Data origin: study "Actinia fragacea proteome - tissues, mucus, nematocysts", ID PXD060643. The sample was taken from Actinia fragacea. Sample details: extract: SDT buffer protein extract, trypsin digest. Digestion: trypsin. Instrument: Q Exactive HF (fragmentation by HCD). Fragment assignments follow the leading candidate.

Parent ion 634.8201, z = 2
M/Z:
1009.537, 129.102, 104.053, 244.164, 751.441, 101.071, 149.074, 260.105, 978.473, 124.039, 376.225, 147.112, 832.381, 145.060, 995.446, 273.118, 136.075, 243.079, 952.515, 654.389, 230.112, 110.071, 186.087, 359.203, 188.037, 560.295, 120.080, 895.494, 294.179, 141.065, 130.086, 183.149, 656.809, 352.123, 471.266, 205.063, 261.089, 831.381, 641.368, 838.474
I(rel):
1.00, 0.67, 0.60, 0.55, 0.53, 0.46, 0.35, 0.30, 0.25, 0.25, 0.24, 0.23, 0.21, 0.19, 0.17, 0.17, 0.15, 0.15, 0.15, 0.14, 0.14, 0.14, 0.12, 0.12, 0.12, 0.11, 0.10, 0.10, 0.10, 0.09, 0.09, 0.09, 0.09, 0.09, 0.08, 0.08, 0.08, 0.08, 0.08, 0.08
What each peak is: y(3) at 359.20, y(6) at 654.39, y(7) at 751.44, y(7)^2 at 376.23, y(8) at 838.47, y(9) at 895.49, y(10) at 952.52, y(11) at 1009.54, b(2) at 260.11, y(12)-H2O^2 at 560.30, b(2)-NH3 at 243.08, internal-GS at 145.06, internal-QG at 186.09, internal-PPV at 294.18, Q immonium at 101.07, M immonium at 104.05
Ranked matches: {"MQGGGSPPVVSPR": 0.99}
Modifications: none | Chemical formula: C53H89N17O17S | Calculated mass: 1267.6343 Da | Bond coverage: 7 of 12 | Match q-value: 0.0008 | Precursor neutral mass: 1267.626 Da | Residues whose order the peaks leave open: M1-Q2, P8-V10, S11-R13